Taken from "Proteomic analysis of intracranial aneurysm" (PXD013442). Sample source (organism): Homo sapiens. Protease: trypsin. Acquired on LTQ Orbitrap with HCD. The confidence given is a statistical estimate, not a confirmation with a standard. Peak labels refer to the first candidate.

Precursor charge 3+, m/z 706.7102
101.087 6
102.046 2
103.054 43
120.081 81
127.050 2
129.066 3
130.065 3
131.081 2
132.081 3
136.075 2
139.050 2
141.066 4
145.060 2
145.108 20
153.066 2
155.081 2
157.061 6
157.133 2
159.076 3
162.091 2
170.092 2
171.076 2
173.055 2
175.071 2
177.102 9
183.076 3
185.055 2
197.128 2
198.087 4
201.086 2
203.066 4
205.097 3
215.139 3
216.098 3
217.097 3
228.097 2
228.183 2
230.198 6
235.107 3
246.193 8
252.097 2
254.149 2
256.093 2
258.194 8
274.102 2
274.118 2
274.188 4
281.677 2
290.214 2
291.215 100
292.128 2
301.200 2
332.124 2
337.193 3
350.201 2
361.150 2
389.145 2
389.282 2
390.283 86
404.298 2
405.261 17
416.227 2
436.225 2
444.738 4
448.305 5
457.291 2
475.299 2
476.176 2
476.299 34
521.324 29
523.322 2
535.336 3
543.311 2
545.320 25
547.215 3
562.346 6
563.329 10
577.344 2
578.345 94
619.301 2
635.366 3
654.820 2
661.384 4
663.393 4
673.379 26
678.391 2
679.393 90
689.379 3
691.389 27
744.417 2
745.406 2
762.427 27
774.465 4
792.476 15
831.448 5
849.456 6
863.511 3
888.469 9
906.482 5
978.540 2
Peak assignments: 291.22 = y1, 578.35 = y4, 679.39 = y5, 390.28 = y2, 120.08 = imm(F), 476.30 = b3, 521.32 = y3, 691.39 = b5, 762.43 = b6, 673.38 = b5-H2O, 545.32 = b4-H2O, 145.11 = intact tag, 405.26 = b2, 792.48 = y6, 563.33 = b4, 177.10 = int. GF-CO, 888.47 = b8-H2O, 258.19 = b1, 230.20 = a1, 849.46 = b7, 906.48 = b8, 831.45 = b7-H2O, 448.31 = a3, 198.09 = int. SQ-H2O, 203.07 = int. SD, 661.38 = y5-H2O, 141.07 = int. AS-H2O, 274.19 = y1-NH3, 774.47 = y6-H2O, 663.39 = a5, 159.08 = int. AS, 863.51 = y7, 205.10 = int. GF, 235.11 = int. FS, 217.10 = int. FS-H2O, 215.14 = int. LT, 216.10 = int. SQ, 535.34 = a4, 274.12 = int. SGF-H2O, 175.07 = int. SD-CO, 292.13 = int. SGF, 145.06 = int. SG, 185.06 = int. SD-H2O, 744.42 = b6-H2O, 274.10 = int. SDA, 127.05 = int. SG-H2O, 197.13 = int. LT-H2O, 745.41 = b6-NH3, 131.08 = int. AS-CO, 256.09 = int. SDA-H2O, 978.54 = y8
Suggested sequence: [+144.1021]-IFASQASGFSDALTGMVK[+144.1021] (prob. 99%)
PTMs: an iTRAQ 4-plex tag on the N-terminus and an iTRAQ 4-plex tag on K18; Formula: C89[13C]6H152N22[15N]2O28S; Calculated mass: 2117.1071 Da; Mass error: +0.8 ppm; Intensity explained: 83%